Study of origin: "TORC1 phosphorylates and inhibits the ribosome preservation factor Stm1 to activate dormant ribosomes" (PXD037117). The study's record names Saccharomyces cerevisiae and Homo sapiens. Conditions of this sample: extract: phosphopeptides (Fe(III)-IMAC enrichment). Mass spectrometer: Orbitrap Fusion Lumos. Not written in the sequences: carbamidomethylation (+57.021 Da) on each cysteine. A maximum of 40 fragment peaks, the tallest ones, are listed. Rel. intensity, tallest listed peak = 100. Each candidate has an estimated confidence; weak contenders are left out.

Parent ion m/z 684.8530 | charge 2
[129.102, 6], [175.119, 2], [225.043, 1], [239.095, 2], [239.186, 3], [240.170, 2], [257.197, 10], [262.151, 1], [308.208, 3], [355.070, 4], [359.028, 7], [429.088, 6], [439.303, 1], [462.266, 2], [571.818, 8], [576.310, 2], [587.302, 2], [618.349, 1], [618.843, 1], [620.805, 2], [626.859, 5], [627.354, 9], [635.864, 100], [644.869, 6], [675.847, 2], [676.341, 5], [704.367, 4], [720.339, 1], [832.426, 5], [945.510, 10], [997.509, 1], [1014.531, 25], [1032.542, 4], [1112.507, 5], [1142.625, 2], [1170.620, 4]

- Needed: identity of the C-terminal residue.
  Arginine (R).

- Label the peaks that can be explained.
  175.119 is y1, 262.151 is y2, 462.266 is y4, 576.310 is y5, 704.367 is y6, 832.426 is y7, 945.510 is y8, 1112.507 is y9, 620.805 is y10 2+, 257.197 is b2, 1014.531 is y9-H3PO4, 1142.625 is y10-H3PO4, 571.818 is y10-H3PO4 2+, 239.186 is b2-H2O, 240.170 is b2-NH3, 439.303 is b4-H3PO4, 635.864 is precursor-H3PO4 2+, 675.847 is precursor-H2O 2+, 676.341 is precursor-NH3 2+

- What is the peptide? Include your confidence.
  1. KKS(ph)LQQNSLSR (almost certain)

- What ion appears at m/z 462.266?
  m/z 462.266 corresponds to y4, i.e. the last 4 residues (SLSR), charge 1+.